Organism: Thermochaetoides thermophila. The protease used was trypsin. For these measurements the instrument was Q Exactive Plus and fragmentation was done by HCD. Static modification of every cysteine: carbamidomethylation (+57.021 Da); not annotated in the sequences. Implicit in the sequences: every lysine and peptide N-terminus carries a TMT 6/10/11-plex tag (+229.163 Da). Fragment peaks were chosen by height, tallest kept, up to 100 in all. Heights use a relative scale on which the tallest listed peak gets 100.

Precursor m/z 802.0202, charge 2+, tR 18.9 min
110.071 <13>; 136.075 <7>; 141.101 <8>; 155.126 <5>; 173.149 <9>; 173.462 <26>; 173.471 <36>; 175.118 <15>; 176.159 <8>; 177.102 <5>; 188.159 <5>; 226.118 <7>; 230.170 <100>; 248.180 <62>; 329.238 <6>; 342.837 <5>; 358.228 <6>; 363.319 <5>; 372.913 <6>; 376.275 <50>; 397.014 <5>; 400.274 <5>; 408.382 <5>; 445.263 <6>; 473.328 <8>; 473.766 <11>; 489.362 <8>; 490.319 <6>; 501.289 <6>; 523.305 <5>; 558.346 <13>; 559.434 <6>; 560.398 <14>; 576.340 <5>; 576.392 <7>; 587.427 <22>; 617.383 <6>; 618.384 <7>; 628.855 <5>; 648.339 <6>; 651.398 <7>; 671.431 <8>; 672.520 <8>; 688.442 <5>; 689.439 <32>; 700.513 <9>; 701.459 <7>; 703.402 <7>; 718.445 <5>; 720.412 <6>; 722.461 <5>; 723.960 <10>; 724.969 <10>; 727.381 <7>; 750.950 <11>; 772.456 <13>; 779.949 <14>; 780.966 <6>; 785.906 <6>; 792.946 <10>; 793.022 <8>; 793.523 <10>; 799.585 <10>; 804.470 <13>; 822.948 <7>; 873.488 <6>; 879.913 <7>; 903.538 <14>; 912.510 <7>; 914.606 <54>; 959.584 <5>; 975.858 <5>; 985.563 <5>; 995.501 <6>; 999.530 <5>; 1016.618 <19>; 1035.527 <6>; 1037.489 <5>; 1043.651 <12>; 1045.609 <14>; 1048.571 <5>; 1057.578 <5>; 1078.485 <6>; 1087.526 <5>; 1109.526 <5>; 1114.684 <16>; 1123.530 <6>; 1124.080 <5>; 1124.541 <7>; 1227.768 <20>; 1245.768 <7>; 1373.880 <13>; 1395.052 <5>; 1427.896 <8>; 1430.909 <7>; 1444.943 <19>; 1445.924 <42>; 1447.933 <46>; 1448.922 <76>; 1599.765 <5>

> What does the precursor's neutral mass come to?
1602.026 Da, found by subtracting 1.00728 from the m/z and multiplying the difference by 2.

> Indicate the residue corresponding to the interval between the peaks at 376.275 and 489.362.
Measured gap 113.087 versus residue mass 113.084: a match to leucine or isoleucine (L/I).

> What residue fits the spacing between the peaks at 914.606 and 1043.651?
A residue mass of 129.043, that of glutamate (E), matches the observed gap of 129.045.

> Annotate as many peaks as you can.
230.170 (intact tag) | 914.606 (b4) | 376.275 (y1) | 689.439 (y4) | 587.427 (b1) | 1227.768 (b7) | 1016.618 (y7) | 1114.684 (b6) | 903.538 (y6) | 560.398 (y3) | 804.470 (y5) | 1043.651 (b5) | 793.523 (p-NH3²⁺) | 799.585 (b3) | 700.513 (b2) | 793.022 (p-H2O²⁺) | 672.520 (a2) | 671.431 (y4-H2O) | 489.362 (y2) | 559.434 (a1)

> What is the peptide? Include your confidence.
KIVDEALK
Confidence in the match: confident, 99%

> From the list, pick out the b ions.
b1, b2, b3, b4, b5, b6 and b7.

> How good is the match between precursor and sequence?
Error in ppm: -4.1 (calculated m/z 802.0235).